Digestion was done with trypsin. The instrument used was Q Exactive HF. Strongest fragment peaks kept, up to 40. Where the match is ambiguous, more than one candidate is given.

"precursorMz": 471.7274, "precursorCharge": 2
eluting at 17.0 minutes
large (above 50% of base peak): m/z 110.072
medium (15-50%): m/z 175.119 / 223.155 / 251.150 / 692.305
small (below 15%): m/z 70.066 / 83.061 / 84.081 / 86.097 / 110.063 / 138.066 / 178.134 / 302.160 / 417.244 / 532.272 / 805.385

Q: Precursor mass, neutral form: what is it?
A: 941.440 Da = 2 × (m/z − 1.00728).

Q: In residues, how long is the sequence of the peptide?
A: The peptide has 7 residues.

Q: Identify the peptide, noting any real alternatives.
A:
1) HLC(+57.02)DIER (99%)

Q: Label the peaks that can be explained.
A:
86.097	Imm-L/I
110.072	Imm-H
175.119	y1
223.155	a2
251.150	b2
417.244	y3
532.272	y4
692.305	y5
805.385	y6

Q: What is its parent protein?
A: Venom protein (A0A646QI50, Hemiscolopendra marginata), residues 55 to 61.

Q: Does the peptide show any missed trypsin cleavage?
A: No missed sites.

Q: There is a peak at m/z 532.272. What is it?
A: Ion: y4. m/z: 532.272. Corresponds to the last 4 residues (DIER), charge 1+.